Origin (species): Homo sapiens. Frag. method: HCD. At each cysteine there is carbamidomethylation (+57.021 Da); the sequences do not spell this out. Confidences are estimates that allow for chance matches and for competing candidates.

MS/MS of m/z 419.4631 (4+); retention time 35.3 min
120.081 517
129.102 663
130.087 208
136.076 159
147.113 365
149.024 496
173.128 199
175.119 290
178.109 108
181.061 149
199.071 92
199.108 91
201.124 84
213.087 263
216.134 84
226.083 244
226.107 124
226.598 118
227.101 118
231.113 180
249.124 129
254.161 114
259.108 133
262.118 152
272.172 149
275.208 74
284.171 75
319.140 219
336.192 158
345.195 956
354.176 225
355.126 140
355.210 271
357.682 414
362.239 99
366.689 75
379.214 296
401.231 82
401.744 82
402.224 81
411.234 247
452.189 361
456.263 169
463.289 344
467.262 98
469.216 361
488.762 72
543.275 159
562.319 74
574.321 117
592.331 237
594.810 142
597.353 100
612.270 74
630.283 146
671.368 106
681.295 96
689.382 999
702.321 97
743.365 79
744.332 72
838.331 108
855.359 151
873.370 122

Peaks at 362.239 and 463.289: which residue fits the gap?
For a gap of 101.050, the match is threonine (T), with residue mass 101.048.

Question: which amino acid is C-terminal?
Lysine, i.e. K.

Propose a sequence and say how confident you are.
ENSRPDSSLPETSKK - very high, 99%

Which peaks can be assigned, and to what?
129.102 is y1-H2O | 130.087 is y1-NH3 | 147.113 is y1 | 226.083 is b2-H2O | 275.208 is y2 | 336.192 is y6-H2O^2 | 345.195 is y6^2 | 362.239 is y3 | 463.289 is y4 | 469.216 is b4-H2O | 543.275 is internal-PETSK | 574.321 is y5-H2O | 592.331 is y5 | 594.810 is y11^2 | 671.368 is y6-H2O | 681.295 is b6-H2O | 689.382 is y6 | 855.359 is b8-H2O | 873.370 is b8